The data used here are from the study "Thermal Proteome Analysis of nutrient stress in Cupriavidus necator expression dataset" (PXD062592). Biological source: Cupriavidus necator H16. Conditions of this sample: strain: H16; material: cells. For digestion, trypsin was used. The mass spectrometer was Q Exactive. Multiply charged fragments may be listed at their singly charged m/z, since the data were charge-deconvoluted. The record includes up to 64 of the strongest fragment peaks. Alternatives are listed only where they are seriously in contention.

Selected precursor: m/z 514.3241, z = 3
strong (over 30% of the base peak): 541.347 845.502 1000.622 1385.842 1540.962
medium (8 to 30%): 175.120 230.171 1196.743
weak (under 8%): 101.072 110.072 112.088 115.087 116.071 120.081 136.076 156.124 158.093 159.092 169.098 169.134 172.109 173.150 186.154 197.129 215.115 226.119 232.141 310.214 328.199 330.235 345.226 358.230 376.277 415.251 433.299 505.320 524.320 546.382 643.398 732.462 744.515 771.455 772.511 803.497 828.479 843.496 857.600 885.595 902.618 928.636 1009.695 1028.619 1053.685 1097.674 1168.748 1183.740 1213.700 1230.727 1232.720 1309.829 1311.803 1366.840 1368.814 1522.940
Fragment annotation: y1 +R (175.120), y2 +G (232.141), y3 +L (345.226), y5 +PV (541.347), y9 (1183.740), b1 +[TMT6plex]-Q (358.230), b2 +G (415.251), b3 +K[TMT6plex] (772.511), b4 +L (885.595), b5 +D (1000.622), b6 +P (1097.674), b7 +V (1196.743), b8 +L (1309.829), b9 +G (1366.840), y1-NH3 (158.093), y2-NH3 (215.115), y3-NH3 (328.199), y5-NH3 (524.320), a1 (330.235), a3 (744.515), a4 (857.600), a7 (1168.748), precursor (1540.962), internal PV-CO (169.134), internal PV (197.129), internal PVL (310.214), internal GK[TMT6plex]LD (643.398), imm(Q) (101.072), imm(R-NH3) (112.088), intact tag (230.171)
Peptide: [TMT6plex]-QGK[TMT6plex]LDPVLGR
Confidence in the match: 99%
PTMs: a TMT 6/10/11-plex tag on the N-terminus and a TMT 6/10/11-plex tag on K3; Chemical formula: C63[13C]8H123N17[15N]2O18; Calculated monoisotopic mass: 1539.9503 Da; Protein: ATP-dependent Clp protease ATP-binding subunit (clpC2, Q0K1F3); Species: Cupriavidus necator; Order not fixed by the main ion series: none